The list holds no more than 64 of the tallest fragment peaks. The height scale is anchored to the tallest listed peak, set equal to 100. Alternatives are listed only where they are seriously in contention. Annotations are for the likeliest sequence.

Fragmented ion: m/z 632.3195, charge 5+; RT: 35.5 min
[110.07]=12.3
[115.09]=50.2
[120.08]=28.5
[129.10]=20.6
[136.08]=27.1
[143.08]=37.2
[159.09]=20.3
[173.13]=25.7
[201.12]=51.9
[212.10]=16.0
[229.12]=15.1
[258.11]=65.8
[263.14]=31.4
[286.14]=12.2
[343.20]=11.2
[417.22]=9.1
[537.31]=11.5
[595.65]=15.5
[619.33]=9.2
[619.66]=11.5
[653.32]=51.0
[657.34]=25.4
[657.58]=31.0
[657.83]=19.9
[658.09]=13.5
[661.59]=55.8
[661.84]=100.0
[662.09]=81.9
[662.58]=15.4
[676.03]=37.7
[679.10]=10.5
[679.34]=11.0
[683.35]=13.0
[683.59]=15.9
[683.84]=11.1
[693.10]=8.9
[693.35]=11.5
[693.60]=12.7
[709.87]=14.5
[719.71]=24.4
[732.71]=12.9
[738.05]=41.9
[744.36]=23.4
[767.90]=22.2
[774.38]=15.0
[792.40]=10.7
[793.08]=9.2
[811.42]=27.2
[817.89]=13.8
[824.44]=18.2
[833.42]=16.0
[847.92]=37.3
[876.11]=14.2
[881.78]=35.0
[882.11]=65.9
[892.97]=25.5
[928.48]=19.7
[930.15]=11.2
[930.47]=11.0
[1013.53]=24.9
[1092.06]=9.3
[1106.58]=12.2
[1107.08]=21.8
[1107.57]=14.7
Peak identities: y7 833.42 | y7(2+) 417.22 | y13(2+) 767.90 | y14(2+) 824.44 | y15(2+) 892.97 | y15(3+) 595.65 | y16(2+) 928.48 | y16(3+) 619.33 | y18(2+) 1013.53 | y18(3+) 676.03 | y19(2+) 1106.58 | y19(3+) 738.05 | y20(3+) 792.40 | y21(3+) 811.42 | y23(3+) 881.78 | b2 143.08 | b3 258.11 | a2 115.09 | internal-DLG 286.14 | imm(H) 110.07 | imm(Y) 136.08 | imm(W) 159.09 | y16(3+) M+1 619.66 | y23(3+) M+1 882.11 | y19(2+) M+1 1107.08
Possible peptides:
* AADLGSPNGYWGLAHLYRLGPDGVEKNMR 90%
Modified residues: none
Theoretical neutral mass: 3156.5563 Da
Explained intensity: 42%
Bonds covered: 12 of 28
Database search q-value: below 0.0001
Protein's organism: Akkermansia muciniphila

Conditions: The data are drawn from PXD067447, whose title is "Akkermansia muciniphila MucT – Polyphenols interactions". The sample analysed here came from Akkermansia muciniphila ATCC BAA-835. Recorded for this sample: strain: MucT (ATCC BAA-835); material: cells; medium: basal medium; treatment: vehicle control; time: 21 h. The proteins underwent trypsin digestion. MS2 spectra: HCD, acquired on Orbitrap Exploris 480.